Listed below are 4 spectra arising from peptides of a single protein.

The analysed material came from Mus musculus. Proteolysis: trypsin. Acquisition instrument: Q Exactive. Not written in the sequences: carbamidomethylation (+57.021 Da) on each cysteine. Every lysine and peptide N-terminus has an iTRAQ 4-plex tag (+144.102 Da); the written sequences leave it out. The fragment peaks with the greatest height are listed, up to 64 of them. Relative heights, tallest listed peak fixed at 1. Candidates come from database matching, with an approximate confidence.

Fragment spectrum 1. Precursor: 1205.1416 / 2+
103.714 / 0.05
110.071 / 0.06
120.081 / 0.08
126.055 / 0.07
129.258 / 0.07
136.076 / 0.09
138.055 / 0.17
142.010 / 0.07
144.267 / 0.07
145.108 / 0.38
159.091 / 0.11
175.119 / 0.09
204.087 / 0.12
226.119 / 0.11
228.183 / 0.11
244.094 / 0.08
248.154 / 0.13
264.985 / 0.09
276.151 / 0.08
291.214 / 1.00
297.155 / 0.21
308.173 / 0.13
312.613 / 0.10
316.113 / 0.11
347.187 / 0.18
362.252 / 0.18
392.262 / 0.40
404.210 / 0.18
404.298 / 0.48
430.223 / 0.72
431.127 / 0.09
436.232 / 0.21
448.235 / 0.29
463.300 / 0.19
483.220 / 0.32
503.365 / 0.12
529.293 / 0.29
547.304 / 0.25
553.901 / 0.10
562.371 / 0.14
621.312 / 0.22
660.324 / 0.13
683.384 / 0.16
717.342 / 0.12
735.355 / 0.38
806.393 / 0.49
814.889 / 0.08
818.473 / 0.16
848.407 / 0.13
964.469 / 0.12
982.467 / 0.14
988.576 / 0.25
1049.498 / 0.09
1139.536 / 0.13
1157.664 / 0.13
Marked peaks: 120.081 -> imm(F) | 136.076 -> imm(Y) | 145.108 -> cleaved tag | 159.091 -> imm(W) | 291.214 -> y1 | 297.155 -> int PAQ | 308.173 -> b1 | 392.262 -> y2 | 436.232 -> b2 | 463.300 -> y3 | 483.220 -> int PAQAD | 562.371 -> y4 | 621.312 -> b4 | 717.342 -> b5-H2O | 735.355 -> b5 | 806.393 -> b6 | 1139.536 -> b8 | 1157.664 -> y10
Top candidate: YQGQNAWFLPAQADIVATK (high, 99%)

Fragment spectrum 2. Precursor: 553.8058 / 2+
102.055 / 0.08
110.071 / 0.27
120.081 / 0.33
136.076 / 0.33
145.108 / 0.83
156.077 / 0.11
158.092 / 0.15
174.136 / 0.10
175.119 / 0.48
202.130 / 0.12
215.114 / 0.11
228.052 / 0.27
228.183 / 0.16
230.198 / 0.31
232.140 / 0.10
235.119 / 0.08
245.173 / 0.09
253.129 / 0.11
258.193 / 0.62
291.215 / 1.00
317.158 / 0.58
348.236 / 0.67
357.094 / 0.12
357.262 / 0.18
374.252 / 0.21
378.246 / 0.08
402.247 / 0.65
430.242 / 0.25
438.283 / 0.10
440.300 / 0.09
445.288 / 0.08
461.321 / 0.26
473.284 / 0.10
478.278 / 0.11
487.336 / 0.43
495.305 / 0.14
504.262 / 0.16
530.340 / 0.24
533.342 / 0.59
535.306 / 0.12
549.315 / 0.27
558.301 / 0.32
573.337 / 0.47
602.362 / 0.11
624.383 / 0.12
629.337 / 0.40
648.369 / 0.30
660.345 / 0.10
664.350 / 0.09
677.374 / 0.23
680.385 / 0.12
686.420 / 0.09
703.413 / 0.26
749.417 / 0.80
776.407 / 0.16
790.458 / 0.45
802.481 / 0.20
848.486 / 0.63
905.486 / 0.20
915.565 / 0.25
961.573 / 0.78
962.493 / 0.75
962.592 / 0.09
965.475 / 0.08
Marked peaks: 120.081 -> imm(F) | 145.108 -> cleaved tag | 158.092 -> y1-NH3 | 174.136 -> a1 | 175.119 -> y1 | 202.130 -> b1 | 215.114 -> y2-NH3 | 232.140 -> y2 | 317.158 -> b2 | 402.247 -> a3 | 430.242 -> b3 | 478.278 -> y4 | 549.315 -> y5 | 558.301 -> b4 | 629.337 -> b5 | 660.345 -> y6-NH3 | 677.374 -> y6 | 776.407 -> b6 | 790.458 -> y7 | 905.486 -> y8
Top candidate: GDLQAFVGR (high, 99%)

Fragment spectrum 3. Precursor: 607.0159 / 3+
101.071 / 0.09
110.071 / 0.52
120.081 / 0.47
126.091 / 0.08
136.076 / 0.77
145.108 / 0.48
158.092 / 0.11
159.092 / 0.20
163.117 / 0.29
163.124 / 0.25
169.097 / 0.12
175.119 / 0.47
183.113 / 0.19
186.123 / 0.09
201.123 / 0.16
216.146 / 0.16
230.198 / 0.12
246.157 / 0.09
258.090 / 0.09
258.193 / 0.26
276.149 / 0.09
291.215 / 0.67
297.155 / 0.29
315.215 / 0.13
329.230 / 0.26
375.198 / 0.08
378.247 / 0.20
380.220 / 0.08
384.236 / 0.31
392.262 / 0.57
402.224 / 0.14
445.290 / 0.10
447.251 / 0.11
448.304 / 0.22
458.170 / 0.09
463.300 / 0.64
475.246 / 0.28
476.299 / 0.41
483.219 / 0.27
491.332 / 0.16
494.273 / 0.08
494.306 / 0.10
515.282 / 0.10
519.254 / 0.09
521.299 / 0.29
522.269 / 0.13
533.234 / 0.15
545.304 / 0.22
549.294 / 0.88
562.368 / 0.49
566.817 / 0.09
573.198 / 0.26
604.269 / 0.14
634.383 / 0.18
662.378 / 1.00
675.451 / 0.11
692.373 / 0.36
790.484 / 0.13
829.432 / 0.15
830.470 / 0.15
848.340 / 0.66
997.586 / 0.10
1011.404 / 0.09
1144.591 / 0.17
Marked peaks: 101.071 -> imm(Q) | 120.081 -> imm(F) | 145.108 -> cleaved tag | 159.092 -> imm(W) | 216.146 -> b1 | 291.215 -> y1 | 297.155 -> int PAQ | 392.262 -> y2 | 402.224 -> b2 | 445.290 -> y3-H2O | 463.300 -> y3 | 483.219 -> int PAQAD | 521.299 -> a3 | 549.294 -> b3 | 562.368 -> y4 | 634.383 -> a4 | 662.378 -> b4 | 675.451 -> y5 | 790.484 -> y6 | 830.470 -> b6 | 1144.591 -> b9
Top candidate: AWFLPAQADIVATK (high, 99%)

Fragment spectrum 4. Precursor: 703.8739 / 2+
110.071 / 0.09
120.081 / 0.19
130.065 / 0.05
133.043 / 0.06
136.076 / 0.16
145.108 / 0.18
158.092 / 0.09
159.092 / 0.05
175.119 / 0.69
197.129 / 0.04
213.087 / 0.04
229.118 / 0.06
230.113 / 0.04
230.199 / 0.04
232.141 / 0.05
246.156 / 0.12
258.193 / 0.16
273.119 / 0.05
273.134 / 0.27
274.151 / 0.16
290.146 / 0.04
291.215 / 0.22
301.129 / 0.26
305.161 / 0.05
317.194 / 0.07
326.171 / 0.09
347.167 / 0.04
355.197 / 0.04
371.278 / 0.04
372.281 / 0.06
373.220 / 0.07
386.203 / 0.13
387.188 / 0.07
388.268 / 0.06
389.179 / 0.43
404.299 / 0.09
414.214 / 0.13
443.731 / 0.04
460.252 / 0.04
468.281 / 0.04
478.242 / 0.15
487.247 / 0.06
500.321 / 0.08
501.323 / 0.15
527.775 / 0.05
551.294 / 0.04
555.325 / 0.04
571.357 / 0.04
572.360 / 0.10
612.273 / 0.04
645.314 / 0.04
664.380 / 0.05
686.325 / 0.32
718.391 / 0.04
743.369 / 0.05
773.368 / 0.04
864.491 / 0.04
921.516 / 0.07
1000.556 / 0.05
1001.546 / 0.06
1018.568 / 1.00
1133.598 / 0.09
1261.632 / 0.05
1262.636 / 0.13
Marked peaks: 120.081 -> imm(F) | 145.108 -> cleaved tag | 158.092 -> y1-NH3 | 175.119 -> y1 | 213.087 -> int DP | 230.113 -> int TQ | 246.156 -> a1 | 274.151 -> b1 | 305.161 -> y2-NH3 | 355.197 -> int PGSL | 389.179 -> b2 | 468.281 -> int PGSLL | 551.294 -> y4 | 612.273 -> b5-H2O | 664.380 -> y5 | 743.369 -> b6 | 864.491 -> y7 | 921.516 -> y8 | 1000.556 -> y9-H2O | 1001.546 -> y9-NH3 | 1018.568 -> y9 | 1133.598 -> y10
Top candidate: EDPGSLLTQFR (high, 99%)

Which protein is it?
Amino acid transporter heavy chain SLC3A2 (Slc3a2, P10852).

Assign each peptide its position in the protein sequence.
GDLQAFVGR (121-129), YQGQNAWFLPAQADIVATK (205-223), AWFLPAQADIVATK (210-223), EDPGSLLTQFR (407-417).

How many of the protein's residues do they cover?
7% of the sequence (39 out of 526 residues).